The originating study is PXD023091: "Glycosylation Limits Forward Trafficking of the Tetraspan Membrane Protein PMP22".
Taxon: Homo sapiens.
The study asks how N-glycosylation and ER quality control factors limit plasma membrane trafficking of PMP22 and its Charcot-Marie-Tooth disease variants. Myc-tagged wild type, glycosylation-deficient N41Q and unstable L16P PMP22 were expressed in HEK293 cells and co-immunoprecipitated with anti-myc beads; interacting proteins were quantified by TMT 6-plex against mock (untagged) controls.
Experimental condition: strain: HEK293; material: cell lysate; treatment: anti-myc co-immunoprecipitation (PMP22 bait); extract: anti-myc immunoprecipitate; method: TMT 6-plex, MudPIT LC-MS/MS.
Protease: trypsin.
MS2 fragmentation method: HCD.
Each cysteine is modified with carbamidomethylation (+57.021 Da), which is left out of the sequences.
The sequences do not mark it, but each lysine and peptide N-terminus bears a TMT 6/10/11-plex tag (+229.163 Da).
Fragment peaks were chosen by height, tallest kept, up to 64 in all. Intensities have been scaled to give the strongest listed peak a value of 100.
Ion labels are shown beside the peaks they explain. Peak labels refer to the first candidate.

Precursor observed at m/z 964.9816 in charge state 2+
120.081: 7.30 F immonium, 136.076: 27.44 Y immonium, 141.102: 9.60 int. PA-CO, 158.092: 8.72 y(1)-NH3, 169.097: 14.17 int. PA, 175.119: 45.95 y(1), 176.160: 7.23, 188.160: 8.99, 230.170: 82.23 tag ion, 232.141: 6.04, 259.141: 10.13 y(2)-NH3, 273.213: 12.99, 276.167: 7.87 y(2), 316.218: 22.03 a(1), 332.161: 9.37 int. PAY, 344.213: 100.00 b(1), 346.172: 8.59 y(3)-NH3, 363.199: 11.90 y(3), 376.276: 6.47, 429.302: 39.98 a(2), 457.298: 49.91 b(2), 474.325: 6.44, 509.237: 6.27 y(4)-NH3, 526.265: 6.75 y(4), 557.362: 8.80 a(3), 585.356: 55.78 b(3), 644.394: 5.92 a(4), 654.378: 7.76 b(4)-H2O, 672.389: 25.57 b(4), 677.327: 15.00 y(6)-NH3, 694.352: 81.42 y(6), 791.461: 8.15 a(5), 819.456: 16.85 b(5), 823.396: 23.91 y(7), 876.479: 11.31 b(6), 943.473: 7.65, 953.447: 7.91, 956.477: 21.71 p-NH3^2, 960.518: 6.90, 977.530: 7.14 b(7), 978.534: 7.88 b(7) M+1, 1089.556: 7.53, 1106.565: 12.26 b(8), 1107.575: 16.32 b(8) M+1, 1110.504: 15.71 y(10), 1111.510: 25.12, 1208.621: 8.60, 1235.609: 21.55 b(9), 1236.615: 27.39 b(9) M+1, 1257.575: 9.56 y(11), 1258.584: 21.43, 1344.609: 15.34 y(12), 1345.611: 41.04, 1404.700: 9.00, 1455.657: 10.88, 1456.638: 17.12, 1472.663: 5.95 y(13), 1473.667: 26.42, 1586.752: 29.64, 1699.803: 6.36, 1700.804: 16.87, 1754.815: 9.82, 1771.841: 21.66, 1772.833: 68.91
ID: NLQSFGTEEPAYSTR
Assignment confidence: 0.99
Modified residues: only the fixed ones | Elemental formula: C81[13C]4H130N21[15N]O29 | Theoretical neutral mass: 1927.9479 Da | Error: +0.4 ppm | Share of listed intensity explained: 69% | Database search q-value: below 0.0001 | Measured neutral mass: 1927.949 Da | Order not fixed by the main ion series: P10-A11